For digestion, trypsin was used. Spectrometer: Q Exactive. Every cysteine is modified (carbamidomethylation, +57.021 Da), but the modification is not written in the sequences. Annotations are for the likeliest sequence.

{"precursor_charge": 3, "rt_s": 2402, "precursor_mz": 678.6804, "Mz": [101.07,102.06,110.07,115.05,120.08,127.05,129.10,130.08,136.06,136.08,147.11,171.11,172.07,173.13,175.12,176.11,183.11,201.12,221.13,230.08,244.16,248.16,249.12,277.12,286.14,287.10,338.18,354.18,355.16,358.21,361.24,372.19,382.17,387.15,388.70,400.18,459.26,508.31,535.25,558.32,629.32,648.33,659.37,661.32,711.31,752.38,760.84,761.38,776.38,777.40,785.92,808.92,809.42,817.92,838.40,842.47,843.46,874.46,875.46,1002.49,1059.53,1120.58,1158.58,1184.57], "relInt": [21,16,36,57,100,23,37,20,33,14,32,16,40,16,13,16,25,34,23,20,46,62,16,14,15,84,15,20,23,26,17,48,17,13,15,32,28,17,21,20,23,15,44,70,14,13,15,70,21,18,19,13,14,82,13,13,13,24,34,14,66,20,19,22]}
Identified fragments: imm(E) (102.06), imm(H) (110.07), b2 (115.05), imm(F) (120.08), y1-H2O (129.10), y1-NH3 (130.08), y1 (147.11), b3 (172.07), internal LS-CO (173.13), internal LS-H2O (183.11), internal LS (201.12), internal GGD (230.08), y2 (248.16), internal EF-CO (249.12), internal EF (277.12), internal GDL (286.14), b4 (287.10), internal SIH (338.18), y3 (361.24), a5 (372.19), b5-H2O (382.17), b5 (400.18), y4 (508.31), y11-CH4SO++ (629.32), y11++ (661.32), y13-H2O++ (752.38), y13++ (761.38), y14-CH4SO++ (785.92), y14-H2O++ (808.92), y14-H2O++ M+1 (809.42), y14++ (817.92), y15-CH4SO++ (842.47), y15++ (874.46), y10-CH4SO (1120.58), y10 (1184.57)
Rank 1: GGGDLLSIHSM[+15.9949]AELEFITK
How sure: 0.99
Chemical formula: C89H144N22O30S | Calculated mass: 2033.0139 Da | Error: +2.7 ppm | Bonds covered: 11 of 18 | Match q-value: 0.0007 | Order not shown by the fragments: S7-I8, S10-E15